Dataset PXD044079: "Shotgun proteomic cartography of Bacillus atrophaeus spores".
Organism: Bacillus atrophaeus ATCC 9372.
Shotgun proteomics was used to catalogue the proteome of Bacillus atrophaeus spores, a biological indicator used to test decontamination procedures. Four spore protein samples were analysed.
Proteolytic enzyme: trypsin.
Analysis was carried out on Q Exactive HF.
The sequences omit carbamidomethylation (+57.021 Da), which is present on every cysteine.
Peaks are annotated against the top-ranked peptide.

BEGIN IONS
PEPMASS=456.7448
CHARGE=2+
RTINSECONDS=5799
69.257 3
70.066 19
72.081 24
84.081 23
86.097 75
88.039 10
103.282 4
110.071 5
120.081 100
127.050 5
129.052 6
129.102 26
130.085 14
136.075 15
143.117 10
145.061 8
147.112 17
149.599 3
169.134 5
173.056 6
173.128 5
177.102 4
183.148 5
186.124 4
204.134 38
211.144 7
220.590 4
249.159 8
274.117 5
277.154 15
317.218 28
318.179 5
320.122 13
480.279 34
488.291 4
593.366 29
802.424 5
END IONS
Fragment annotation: 147.112 [y1 +K] | 204.134 [y2 +G] | 317.218 [y3 +L] | 480.279 [y4 +Y] | 593.366 [y5 +L] | 173.056 [b2 +DG] | 320.122 [b3 +F] | 129.102 [y1-18] | 130.085 [y1-17] | 186.124 [y2-18] | 88.039 [a1] | 145.061 [a2] | 249.159 [LY-28 internal] | 277.154 [LY internal] | 318.179 [GFL internal] | 84.081 [imm(K-17)] | 86.097 [imm(L/I)] | 120.081 [imm(F)] | 136.075 [imm(Y)]
Best hit: DGFLYLGK
Conf.: near certain
Not ruled out: none
Mods: none
Chemical formula: C44H65N9O12
Calculated monoisotopic mass: 911.4753 Da
Error: -0.2 ppm
Bonds covered: 6 of 7
From protein: Menaquinol:cytochrome c oxidoreductase (Iron-sulfur subunit) (BATR1942_09150, A0ABM5LY30)
Residues: 153-160
Organism: Bacillus atrophaeus
Measured neutral mass: 911.475 Da
Stretches of unproven order: D1-G2